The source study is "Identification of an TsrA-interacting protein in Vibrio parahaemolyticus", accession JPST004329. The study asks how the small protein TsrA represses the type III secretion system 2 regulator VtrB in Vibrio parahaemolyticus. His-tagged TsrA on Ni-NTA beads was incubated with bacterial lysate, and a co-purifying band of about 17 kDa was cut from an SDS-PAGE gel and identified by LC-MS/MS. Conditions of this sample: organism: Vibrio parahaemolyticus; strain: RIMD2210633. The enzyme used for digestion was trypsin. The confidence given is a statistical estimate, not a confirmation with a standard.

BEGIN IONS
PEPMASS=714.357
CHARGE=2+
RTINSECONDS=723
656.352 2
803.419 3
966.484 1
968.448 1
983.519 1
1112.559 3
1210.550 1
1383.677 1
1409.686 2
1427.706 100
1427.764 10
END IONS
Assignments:
y(9) 1112.559
y(7)-NH3 803.419
y(6)-NH3 656.352
y(8) 983.519
y(8)-NH3 966.484
y(10)-NH3 1210.550
b(8) 968.448
Putative peptide: SLDEYFGRPTSR [0.90]
Mods: none
Elemental formula: C62H94N18O21
Calculated mass: 1426.6841 Da
Intensity explained: 10%
Cleavages seen: 3 of 11
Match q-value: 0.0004
Neutral mass: 1426.699 Da